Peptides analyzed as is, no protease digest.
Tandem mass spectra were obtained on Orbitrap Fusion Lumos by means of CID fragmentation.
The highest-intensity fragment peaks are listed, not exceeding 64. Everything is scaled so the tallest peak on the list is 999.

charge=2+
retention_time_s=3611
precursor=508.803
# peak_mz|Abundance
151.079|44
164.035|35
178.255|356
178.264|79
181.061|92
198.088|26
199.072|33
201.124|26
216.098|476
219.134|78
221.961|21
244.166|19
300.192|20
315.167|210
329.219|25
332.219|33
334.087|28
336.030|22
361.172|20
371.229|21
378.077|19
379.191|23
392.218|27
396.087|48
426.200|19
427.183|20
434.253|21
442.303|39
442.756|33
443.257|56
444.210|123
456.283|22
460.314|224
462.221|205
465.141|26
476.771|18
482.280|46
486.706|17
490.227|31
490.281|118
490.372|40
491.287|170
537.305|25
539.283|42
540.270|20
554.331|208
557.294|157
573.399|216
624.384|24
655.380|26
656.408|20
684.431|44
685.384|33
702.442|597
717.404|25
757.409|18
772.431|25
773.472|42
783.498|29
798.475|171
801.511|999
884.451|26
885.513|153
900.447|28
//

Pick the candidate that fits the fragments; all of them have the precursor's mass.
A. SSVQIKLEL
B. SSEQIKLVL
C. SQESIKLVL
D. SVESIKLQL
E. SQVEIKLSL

Best fit: E

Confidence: secure, 99%
Fragment ions:
219.134: y2
332.219: y3
460.314: y4
573.399: y5
702.442: y6
801.511: y7
216.098: b2
315.167: b3
444.210: b4
557.294: b5
685.384: b6
798.475: b7
885.513: b8
443.257: b8^2
201.124: y2-H2O
442.303: y4-H2O
684.431: y6-H2O
783.498: y7-H2O
456.283: y8-H2O^2
198.088: b2-H2O
199.072: b2-NH3
426.200: b4-H2O
427.183: b4-NH3
539.283: b5-H2O
540.270: b5-NH3
434.253: b8-H2O^2
329.219: KLS internal
371.229: EIK internal
Probable second peptide in the scan: VLNNITNDL (2+, m/z 508.27): y3 361.172, y4 462.221, b5 554.331, b6 655.380, b8 884.451